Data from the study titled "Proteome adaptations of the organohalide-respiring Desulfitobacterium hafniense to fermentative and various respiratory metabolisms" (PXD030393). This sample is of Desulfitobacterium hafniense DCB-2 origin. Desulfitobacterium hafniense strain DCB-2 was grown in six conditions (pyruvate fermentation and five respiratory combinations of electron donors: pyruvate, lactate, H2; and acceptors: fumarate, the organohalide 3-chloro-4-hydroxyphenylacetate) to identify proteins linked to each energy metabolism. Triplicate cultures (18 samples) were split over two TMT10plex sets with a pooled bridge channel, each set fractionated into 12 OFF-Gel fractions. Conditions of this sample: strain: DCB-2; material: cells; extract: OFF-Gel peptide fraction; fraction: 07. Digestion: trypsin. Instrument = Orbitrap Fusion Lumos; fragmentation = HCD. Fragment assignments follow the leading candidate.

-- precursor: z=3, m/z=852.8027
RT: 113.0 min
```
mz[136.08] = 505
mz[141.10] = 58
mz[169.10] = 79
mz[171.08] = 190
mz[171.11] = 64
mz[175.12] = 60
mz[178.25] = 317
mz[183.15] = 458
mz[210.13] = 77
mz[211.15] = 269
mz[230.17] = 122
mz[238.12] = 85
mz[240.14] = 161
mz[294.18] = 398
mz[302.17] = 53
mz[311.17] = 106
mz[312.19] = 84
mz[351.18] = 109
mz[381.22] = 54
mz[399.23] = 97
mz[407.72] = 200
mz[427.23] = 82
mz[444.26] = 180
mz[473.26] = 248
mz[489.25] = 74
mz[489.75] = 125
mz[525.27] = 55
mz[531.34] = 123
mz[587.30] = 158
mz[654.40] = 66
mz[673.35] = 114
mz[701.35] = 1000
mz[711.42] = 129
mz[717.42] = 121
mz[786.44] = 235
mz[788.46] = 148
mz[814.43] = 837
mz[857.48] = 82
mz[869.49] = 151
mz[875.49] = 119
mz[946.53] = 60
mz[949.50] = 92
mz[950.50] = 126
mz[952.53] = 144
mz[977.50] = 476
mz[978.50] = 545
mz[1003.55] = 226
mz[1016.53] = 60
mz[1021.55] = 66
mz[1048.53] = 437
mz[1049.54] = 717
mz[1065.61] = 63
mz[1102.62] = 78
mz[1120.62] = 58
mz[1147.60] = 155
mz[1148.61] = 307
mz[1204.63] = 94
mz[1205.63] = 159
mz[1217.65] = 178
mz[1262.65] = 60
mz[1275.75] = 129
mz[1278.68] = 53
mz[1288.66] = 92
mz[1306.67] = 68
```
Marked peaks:
ion	m/z
y1	175.12
cleaved tag	230.17
y4-NH3	427.23
y4	444.26
b3	531.34
y6	654.40
y7	711.42
b4	717.42
b5	788.46
b6-H2O	857.48
y9	869.49
b6	875.49
b7	946.53
y10-CH4SO	952.53
b8	1003.55
y10	1016.53
y21-NH3 2+	1048.53
y11-CH4SO	1065.61
b9	1102.62
b10	1217.65
y13-CH4SO	1275.75
Sequences that fit: {"[+229.1629]-ITSWASAGVDPLIM[+15.9949]GTGPIPATR": "99%"}
Formula: C111[13C]4H187N28[15N]O34S
Monoisotopic mass: 2555.3620 Da
Precursor error: +9.5 ppm
Cleavages seen: 14 of 22
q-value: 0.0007
Source protein: Acetyl-CoA acetyltransferase (Dhaf_2857, B8FXG1)
Protein's organism: Desulfitobacterium hafniense
Residues the ladder does not order: I1-S3, P11-I13, G15-T16, P18-I19, P20-T22